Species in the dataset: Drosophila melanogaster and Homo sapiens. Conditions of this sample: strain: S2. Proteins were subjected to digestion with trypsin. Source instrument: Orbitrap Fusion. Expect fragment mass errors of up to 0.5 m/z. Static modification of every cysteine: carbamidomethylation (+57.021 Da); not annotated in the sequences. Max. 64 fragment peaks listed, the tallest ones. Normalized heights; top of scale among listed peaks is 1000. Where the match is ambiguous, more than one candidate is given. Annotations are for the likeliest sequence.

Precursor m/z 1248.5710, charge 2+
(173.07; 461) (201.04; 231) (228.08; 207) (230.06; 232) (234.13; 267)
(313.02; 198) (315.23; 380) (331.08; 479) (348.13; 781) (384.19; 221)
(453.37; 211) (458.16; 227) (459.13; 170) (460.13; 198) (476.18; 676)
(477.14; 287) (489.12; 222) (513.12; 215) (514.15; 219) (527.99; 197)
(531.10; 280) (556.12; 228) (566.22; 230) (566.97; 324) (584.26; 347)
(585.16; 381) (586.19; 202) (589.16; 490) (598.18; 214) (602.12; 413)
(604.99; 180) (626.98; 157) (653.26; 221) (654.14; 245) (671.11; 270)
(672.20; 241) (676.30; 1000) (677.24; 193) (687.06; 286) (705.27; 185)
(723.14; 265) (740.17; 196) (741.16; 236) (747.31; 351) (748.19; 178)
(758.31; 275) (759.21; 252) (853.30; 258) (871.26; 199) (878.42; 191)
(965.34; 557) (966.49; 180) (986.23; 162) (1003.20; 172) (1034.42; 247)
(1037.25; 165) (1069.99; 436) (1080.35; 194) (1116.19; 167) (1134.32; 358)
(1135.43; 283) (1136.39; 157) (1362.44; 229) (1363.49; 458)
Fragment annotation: 234.13 [y2 +SK]; 348.13 [y3 +N]; 476.18 [y4 +Q]; 589.16 [y5 +L]; 676.30 [y6 +S]; 747.31 [y7 +A]; 878.42 [y8 +M]; 965.34 [y9 +S]; 1080.35 [y10 +D]; 1362.44 [y13 +PAN]; 201.04 [b2 +SL]; 315.23 [b3 +N]; 531.10 [b5 +DT]; 602.12 [b6 +A]; 1003.20 [b10]; 1134.32 [b11 +M]; 458.16 [y4-H2O]; 513.12 [b5-H2O]; 514.15 [b5-NH3]; 584.26 [b6-H2O]; 585.16 [b6-NH3]; 671.11 [b7-H2O]; 758.31 [b8-H2O]; 871.26 [b9-H2O]; 986.23 [b10-NH3]; 173.07 [a2]; 477.14 [y4 iso1]; 677.24 [y6 iso1]; 966.49 [y9 iso1]; 1135.43 [b11 iso1]
Suggested sequence: SLNDTASSLNMPANDSMASLQNSK (99%)
Mods: none | Formula: C99H166N30O41S2 | Calculated mass: 2495.1268 Da | Share of listed intensity explained: 56% | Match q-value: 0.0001 | Measured neutral mass: 2495.127 Da | Order not fixed by the main ion series: S1-L2, D4-T5, S7-N10, P12-N14, S23-K24